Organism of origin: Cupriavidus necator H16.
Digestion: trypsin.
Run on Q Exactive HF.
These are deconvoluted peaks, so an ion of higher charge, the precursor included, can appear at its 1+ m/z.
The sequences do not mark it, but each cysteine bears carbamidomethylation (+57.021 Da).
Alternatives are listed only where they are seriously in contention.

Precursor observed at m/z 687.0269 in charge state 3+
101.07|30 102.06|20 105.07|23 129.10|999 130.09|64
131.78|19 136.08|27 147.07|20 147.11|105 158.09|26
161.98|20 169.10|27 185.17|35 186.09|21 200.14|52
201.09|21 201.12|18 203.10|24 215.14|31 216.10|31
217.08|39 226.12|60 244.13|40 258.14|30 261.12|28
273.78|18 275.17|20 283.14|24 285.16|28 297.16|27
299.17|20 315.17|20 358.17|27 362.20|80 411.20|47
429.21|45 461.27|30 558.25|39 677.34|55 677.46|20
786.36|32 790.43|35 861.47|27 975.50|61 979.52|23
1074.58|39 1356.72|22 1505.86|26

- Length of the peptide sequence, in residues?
  It contains 20 residues.

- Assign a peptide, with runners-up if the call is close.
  {"GGDKAEIDAKVNALSEVSQK": "99%"}

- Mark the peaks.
  101.07 is immonium Q; 102.06 is immonium E; 129.10 is y1-H2O; 130.09 is y1-NH3; 147.11 is y1; 258.14 is y2-NH3; 275.17 is y2; 299.17 is internal-NAL; 315.17 is internal-DKA; 358.17 is b4; 362.20 is y3; 411.20 is b5-H2O; 429.21 is b5; 461.27 is y4; 558.25 is b6; 677.34 is y6; 786.36 is b8; 790.43 is y7; 861.47 is y8; 975.50 is y9; 1074.58 is y10

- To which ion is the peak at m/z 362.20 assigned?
  The peak at m/z 362.20 is y3: the last 3 residues (SQK), charge 1+.

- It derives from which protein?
  Chaperone protein DnaK (dnaK, Q0K757), residues 579 to 598.

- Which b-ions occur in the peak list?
  b4, b5, b6 and b8.